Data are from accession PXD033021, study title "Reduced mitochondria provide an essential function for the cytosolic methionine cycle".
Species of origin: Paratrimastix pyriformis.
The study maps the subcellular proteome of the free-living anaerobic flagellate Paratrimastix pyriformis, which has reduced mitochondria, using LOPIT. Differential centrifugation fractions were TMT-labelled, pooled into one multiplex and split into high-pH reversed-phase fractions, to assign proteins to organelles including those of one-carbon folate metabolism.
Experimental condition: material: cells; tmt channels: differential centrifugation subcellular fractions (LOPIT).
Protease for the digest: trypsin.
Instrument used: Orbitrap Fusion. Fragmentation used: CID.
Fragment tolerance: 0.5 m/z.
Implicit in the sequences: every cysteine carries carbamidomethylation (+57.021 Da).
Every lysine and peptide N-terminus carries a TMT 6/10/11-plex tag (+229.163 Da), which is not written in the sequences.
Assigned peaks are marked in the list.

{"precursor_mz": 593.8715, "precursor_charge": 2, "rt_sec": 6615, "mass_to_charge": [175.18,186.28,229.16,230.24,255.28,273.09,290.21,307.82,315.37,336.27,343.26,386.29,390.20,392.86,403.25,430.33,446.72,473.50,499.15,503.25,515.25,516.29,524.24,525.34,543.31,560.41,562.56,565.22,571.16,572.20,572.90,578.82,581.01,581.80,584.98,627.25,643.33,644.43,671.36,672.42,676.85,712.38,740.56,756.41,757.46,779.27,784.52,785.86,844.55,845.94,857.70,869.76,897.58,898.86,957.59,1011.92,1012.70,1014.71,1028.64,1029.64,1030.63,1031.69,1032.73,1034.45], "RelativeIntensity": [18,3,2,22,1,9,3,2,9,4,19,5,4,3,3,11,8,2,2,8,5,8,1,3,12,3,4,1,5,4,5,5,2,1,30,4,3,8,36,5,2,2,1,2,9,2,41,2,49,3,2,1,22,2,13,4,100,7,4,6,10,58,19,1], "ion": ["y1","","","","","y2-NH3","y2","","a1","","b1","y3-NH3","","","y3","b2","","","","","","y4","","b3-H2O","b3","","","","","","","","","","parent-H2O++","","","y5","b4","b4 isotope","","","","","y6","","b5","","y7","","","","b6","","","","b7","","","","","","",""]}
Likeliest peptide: LSLQLIDR (0.99)
Modified residues: only the fixed ones; Chemical formula: C50[13C]4H96N13[15N]O15; Calculated mass: 1185.7284 Da; Precursor error: +0.0 ppm; Matched intensity: 62%; Cleavages seen: 7 of 7; Source protein: Highly reducing polyketide synthase sdnO (PAPYR_8743, A0ABQ8UFG9); Location: 2939-2946; Neutral mass: 1185.728 Da; Order not shown by the fragments: none